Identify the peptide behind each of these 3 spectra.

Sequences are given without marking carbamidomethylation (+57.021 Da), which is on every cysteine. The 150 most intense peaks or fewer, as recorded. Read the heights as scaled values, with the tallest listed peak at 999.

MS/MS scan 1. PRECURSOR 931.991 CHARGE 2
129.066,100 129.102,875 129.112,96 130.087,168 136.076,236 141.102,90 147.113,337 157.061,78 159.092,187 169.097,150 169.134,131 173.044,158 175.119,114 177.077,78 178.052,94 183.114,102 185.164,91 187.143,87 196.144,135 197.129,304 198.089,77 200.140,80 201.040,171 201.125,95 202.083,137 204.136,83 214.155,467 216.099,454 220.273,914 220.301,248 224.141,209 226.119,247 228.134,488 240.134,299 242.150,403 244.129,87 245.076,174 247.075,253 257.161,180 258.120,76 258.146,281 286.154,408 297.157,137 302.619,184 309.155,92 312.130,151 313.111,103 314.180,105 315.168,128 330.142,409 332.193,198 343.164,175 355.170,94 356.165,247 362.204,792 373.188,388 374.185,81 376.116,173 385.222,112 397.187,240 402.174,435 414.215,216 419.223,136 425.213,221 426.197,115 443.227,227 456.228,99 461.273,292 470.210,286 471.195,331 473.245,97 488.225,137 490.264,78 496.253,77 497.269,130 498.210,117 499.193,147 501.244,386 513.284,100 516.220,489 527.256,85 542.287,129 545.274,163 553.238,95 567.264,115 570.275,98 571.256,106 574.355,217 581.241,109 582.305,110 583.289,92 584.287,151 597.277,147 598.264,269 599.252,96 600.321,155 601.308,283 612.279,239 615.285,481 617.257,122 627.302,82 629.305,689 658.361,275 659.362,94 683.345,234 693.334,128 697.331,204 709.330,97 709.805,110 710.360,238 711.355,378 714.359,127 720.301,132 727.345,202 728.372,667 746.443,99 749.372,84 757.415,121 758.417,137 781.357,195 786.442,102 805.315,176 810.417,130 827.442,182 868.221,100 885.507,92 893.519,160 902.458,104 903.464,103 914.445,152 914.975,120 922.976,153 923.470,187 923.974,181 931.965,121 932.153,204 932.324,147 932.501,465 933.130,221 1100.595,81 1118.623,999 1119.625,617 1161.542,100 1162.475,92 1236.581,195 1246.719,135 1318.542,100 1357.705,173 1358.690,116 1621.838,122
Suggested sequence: QLMDEKPQFTALVSQK
Confidence: 99%
Calculated monoisotopic mass: 1861.9608 Da
Explained intensity: 32%
Assigned peaks: 147.113 [y1], 362.204 [y3], 461.273 [y4], 574.355 [y5], 746.443 [y7], 893.519 [y8], 1118.623 [y10], 1246.719 [y11], 1621.838 [y14], 242.150 [b2], 373.188 [b3], 488.225 [b4], 617.257 [b5], 129.102 [y1-H2O], 130.087 [y1-NH3], 257.161 [y2-H2O], 258.146 [y2-NH3], 1100.595 [y10-H2O], 224.141 [b2-H2O], 356.165 [b3-NH3], 470.210 [b4-H2O], 471.195 [b4-NH3], 599.252 [b5-H2O], 727.345 [b6-H2O], 693.334 [b12-NH3++], 214.155 [a2], 922.976 [parent-H2O++], 297.157 [internal VSQ-H2O], 315.168 [internal VSQ], 376.116 [internal MDE], 545.274 [internal PQFTA], 658.361 [internal PQFTAL], 659.362 [internal PQFTAL M+1], 923.470 [parent-H2O++ M+1], 923.974 [parent-H2O++ M+2], 1119.625 [y10 M+1]

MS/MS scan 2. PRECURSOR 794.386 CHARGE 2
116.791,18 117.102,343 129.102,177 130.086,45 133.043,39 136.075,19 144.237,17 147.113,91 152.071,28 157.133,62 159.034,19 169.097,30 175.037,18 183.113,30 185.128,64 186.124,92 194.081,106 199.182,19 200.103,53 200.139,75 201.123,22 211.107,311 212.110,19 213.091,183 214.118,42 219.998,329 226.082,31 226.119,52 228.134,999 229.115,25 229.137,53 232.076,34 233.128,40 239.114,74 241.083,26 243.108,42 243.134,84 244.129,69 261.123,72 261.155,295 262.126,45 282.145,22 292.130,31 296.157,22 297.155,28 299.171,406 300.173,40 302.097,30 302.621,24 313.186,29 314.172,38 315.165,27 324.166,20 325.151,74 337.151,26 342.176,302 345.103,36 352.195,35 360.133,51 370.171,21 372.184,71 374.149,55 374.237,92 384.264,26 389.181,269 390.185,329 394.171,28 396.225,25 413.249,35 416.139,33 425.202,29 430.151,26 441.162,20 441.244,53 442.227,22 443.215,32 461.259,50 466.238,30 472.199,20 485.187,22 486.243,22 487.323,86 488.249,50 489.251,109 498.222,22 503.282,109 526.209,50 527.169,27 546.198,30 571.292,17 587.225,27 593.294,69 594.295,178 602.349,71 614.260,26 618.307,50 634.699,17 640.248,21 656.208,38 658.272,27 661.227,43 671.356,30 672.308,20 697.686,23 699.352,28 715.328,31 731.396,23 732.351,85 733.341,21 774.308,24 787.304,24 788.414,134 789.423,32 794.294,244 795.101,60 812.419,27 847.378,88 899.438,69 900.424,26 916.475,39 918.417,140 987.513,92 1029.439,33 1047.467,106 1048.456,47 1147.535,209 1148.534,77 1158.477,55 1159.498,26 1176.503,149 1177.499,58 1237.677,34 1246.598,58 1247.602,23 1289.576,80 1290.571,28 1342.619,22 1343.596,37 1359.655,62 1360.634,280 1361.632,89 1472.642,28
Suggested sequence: VQNVCAQGEDILNK
Confidence: 90%
Calculated monoisotopic mass: 1586.7723 Da
Explained intensity: 36%
Assigned peaks: 147.113 [y1], 261.155 [y2], 374.237 [y3], 487.323 [y4], 602.349 [y5], 731.396 [y6], 788.414 [y7], 916.475 [y8], 987.513 [y9], 1147.535 [y10], 1246.598 [y11], 228.134 [b2], 342.176 [b3], 441.244 [b4], 672.308 [b6], 129.102 [y1-H2O], 130.086 [y1-NH3], 244.129 [y2-NH3], 899.438 [y8-NH3], 211.107 [b2-NH3], 324.166 [b3-H2O], 325.151 [b3-NH3], 200.139 [a2], 413.249 [a4], 302.097 [internal GED], 360.133 [internal CAQ], 374.149 [internal NVC], 133.043 [imm. C(cam)], 212.110 [b2-NH3 M+1], 229.137 [b2 M+1], 789.423 [y7 M+1], 1148.534 [y10 M+1], 1247.602 [y11 M+1]

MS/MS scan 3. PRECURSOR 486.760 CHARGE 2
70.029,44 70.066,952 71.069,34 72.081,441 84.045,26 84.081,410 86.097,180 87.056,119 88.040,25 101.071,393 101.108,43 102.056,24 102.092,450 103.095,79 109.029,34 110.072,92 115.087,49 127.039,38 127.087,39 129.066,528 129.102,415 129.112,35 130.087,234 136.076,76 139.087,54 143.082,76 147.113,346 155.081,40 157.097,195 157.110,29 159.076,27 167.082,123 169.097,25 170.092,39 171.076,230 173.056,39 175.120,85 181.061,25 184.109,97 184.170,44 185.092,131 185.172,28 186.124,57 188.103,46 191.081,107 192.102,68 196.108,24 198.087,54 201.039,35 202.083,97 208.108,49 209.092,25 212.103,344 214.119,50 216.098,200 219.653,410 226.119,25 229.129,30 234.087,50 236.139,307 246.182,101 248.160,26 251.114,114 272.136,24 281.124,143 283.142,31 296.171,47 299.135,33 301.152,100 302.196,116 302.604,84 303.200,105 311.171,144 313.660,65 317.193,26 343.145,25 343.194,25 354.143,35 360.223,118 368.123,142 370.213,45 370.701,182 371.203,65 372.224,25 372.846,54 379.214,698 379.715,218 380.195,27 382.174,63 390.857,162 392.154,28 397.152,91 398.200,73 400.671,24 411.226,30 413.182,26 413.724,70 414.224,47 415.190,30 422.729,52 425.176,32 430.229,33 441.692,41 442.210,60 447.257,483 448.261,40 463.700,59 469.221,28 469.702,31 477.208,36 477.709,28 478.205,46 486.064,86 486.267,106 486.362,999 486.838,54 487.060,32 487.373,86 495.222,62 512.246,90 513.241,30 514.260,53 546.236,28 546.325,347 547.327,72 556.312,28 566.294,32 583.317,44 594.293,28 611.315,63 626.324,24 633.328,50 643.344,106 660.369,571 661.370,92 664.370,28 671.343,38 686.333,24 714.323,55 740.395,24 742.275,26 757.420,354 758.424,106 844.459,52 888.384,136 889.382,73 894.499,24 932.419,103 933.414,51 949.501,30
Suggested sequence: GASPNVSNVK
Confidence: 99%
Calculated monoisotopic mass: 971.5036 Da
Explained intensity: 58%
Assigned peaks: 147.113 [y1], 246.182 [y2], 360.223 [y3], 447.257 [y4], 546.325 [y5], 660.369 [y6], 757.420 [y7], 379.214 [y7++], 844.459 [y8], 422.729 [y8++], 129.066 [b2], 216.098 [b3], 129.102 [y1-H2O], 130.087 [y1-NH3], 430.229 [y4-NH3], 643.344 [y6-NH3], 740.395 [y7-NH3], 370.213 [y7-H2O++], 370.701 [y7-NH3++], 413.724 [y8-H2O++], 198.087 [b3-H2O], 101.071 [a2], 188.103 [a3], 157.097 [internal SP-CO], 159.076 [internal AS], 167.082 [internal SP-H2O], 184.109 [internal PN-CO], 185.092 [internal SP], 186.124 [internal NV-CO], 202.083 [internal SN], 212.103 [internal PN], 214.119 [internal NV], 281.124 [internal SPN-H2O], 283.142 [internal NVS-H2O], 299.135 [internal SPN], 301.152 [internal NVS], 311.171 [internal PNV], 512.246 [internal PNVSN], 611.315 [internal PNVSNV], 70.066 [imm. P], 72.081 [imm. V], 84.081 [imm. K-NH3], 87.056 [imm. N], 101.108 [imm. K], 71.069 [imm. P M+1], 371.203 [y7-NH3++ M+1], 379.715 [y7++ M+1], 414.224 [y8-H2O++ M+1], 448.261 [y4 M+1], 547.327 [y5 M+1], 661.370 [y6 M+1], 758.424 [y7 M+1]

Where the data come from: Digestion was done with trypsin. Instrument: Q Exactive HF; fragmentation: HCD.